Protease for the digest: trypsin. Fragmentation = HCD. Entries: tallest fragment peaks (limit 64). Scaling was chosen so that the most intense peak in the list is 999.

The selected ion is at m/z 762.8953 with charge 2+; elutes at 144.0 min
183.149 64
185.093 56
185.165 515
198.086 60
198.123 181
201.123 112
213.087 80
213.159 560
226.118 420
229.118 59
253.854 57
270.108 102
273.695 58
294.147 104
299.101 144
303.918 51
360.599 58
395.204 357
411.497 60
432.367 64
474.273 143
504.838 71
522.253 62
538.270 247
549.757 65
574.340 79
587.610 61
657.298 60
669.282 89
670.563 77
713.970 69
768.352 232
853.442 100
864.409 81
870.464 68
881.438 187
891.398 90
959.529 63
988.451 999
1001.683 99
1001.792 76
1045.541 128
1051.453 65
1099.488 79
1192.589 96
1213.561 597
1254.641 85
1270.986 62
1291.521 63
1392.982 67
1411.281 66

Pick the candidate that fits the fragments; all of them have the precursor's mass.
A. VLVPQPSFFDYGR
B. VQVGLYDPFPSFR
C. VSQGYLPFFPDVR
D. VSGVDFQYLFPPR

Choice A, VLVPQPSFFDYGR. Looking at matched b and y ions, we get 6 for A, 0 for B, 0 for C and 0 for D.

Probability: 99%
Annotated peaks:
- int PS, 185.093
- a2, 185.165
- int PQ-CO, 198.123
- b2, 213.159
- int PQ, 226.118
- y3, 395.204
- y9-H2O 2+, 549.757
- y5, 657.298
- y7, 891.398
- y8, 988.451
- y9-NH3, 1099.488
- y10, 1213.561